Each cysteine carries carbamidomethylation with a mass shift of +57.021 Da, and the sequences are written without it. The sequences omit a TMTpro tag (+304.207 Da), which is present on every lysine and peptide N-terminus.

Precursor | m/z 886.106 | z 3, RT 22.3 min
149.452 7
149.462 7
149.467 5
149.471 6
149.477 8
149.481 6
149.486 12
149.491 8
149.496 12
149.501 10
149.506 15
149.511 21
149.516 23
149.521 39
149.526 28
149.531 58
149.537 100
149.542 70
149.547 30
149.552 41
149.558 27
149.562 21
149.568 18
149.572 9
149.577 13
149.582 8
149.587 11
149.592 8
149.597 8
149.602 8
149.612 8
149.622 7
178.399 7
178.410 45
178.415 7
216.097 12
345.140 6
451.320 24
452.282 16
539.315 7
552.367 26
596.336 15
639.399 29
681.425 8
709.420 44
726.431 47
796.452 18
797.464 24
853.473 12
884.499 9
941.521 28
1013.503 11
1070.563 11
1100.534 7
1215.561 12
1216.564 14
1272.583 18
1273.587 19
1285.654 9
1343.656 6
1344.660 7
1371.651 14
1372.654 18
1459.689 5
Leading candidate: FSGISGCSDGVSQEGSASSTK
Confidence: 0.99
Other contenders: none
Modifications: only the fixed ones
Formula: C97[13C]14H180N26[15N]4O42S
Cleavages seen: 19 of 20
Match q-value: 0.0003
From protein: Rapamycin-insensitive companion of mTOR (RICTOR, Q6R327)
Residues: 1570-1590
Precursor neutral mass: 2655.296 Da
Residues the ladder does not order: S12-Q13
Peak assignments: {"726.43": "y4", "709.42": "b4", "639.40": "y3", "941.52": "y7", "552.37": "y2", "797.46": "y5", "451.32": "y1", "1273.59": "b10 iso1", "796.45": "b5", "1372.65": "b11 iso1", "1272.58": "b10", "452.28": "b1", "596.34": "b3", "1371.65": "b11", "1216.56": "b9 iso1", "853.47": "b6", "1215.56": "b9", "216.10": "int(GSA)", "1013.50": "b7", "1070.56": "y8", "884.50": "y6", "1285.65": "y10", "681.43": "a4", "1344.66": "a11 iso1", "1100.53": "b8", "539.32": "b2", "1343.66": "a11", "345.14": "int(SQE)"}

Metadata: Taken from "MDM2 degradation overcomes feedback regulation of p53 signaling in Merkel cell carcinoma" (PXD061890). Biological source: Homo sapiens. The digesting enzyme was trypsin. Spectra were acquired by HCD fragmentation; the instrument was Orbitrap Fusion Lumos.